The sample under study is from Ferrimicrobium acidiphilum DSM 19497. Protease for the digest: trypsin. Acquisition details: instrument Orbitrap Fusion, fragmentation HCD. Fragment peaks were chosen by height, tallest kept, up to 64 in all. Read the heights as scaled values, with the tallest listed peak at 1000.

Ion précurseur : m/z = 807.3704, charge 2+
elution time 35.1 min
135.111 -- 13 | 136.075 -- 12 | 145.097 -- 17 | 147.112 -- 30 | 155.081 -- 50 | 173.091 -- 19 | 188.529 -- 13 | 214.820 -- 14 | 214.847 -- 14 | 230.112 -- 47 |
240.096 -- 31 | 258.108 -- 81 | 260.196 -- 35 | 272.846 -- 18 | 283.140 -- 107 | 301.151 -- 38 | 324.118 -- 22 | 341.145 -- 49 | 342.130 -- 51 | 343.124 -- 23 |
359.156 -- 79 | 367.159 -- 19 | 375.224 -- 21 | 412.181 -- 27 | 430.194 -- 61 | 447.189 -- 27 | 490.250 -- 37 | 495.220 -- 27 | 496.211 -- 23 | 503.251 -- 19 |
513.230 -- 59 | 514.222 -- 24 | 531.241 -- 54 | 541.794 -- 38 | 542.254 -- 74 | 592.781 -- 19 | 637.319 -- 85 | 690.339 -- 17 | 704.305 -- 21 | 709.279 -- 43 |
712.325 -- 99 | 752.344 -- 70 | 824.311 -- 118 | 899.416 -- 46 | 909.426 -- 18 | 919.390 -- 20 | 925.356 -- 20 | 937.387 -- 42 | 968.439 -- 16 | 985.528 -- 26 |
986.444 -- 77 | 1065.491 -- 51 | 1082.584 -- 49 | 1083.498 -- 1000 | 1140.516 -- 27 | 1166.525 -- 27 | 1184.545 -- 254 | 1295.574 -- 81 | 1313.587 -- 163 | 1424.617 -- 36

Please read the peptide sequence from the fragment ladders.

Precursor m/z 807.3704, charge 2+, neutral mass 1612.726 Da.

In the y series, reading runs from the C-terminus and begins at water plus a proton (19.018):
y1 147.112: +128.094 = K
y2 260.196: +113.084 = L/I
y3 375.224: +115.028 = D
y4 490.250: +115.026 = D
y5 637.319: +147.069 = F
y6 752.344: +115.025 = D
y7 899.416: +147.072 = F
y8 986.444: +87.028 = S
y9 1083.498: +97.054 = P
y10 1184.545: +101.047 = T
y11 1313.587: +129.042 = E
From: last y ion; to: whole peptide (MH+); difference: 300.15 = an unresolved gap

From the N-terminus, the b series, with one proton (1.007) as its origin:
b2 173.091: +172.084 = tentatively A + T, order unknown
b3 301.151: +128.060 = Q
b4 430.194: +129.043 = E
b5 531.241: +101.047 = T

Result: [172.084]QETPSFDFDDLK, incomplete where a mass is shown. L = Leu or Ile.

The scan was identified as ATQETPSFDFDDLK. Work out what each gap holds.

AT weighs 172.085, for the gap of 172.084.
Total: 1612.726 Da calculated, 1612.726 Da from the precursor.

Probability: 0.99
Peak identities: 145.097 (a2); 147.112 (y1); 155.081 (b2-18); 173.091 (b2); 230.112 (internal-TQ); 240.096 (internal-QE-18); 258.108 (internal-QE); 260.196 (y2); 283.140 (b3-18); 301.151 (b3); 341.145 (internal-TQE-18); 359.156 (internal-TQE); 375.224 (y3); 412.181 (b4-18); 430.194 (b4); 447.189 (internal-PSFD); 490.250 (y4); 513.230 (b5-18); 531.241 (b5); 542.254 (y9(2+)); 592.781 (y10(2+)); 637.319 (y5); 709.279 (internal-PSFDFD); 712.325 (y12-18(2+)); 752.344 (y6); 899.416 (y7); 968.439 (y8-18); 986.444 (y8); 1065.491 (y9-18); 1083.498 (y9); 1166.525 (y10-18); 1184.545 (y10); 1295.574 (y11-18); 1313.587 (y11); 1424.617 (y12-17)